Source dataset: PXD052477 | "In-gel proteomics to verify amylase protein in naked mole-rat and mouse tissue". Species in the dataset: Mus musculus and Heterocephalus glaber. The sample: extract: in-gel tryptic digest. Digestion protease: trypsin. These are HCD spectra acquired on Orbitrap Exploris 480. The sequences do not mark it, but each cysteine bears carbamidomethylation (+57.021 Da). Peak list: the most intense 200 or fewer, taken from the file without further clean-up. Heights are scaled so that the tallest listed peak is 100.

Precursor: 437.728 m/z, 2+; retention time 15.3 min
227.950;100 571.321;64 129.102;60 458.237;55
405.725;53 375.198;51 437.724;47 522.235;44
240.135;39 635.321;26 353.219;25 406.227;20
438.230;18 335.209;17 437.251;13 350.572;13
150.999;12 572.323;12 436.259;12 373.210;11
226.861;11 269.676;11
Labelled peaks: {"375.198": "y3", "522.235": "y4", "635.321": "y5", "240.135": "b2", "353.219": "b3", "458.237": "y4-CH4SO", "571.321": "y5-CH4SO", "335.209": "b3-H2O", "436.259": "b4-CH4SO", "405.725": "precursor-CH4SO++", "437.724": "precursor++", "406.227": "precursor-CH4SO++ isotope", "572.323": "y5-CH4SO isotope"}
Sequence: (-17.03)-QKLM(+15.99)ARE
Reliability: very high
Molecular formula: C36H63N11O12S | Calculated monoisotopic mass: 873.4378 Da | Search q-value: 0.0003 | Measured neutral mass: 873.441 Da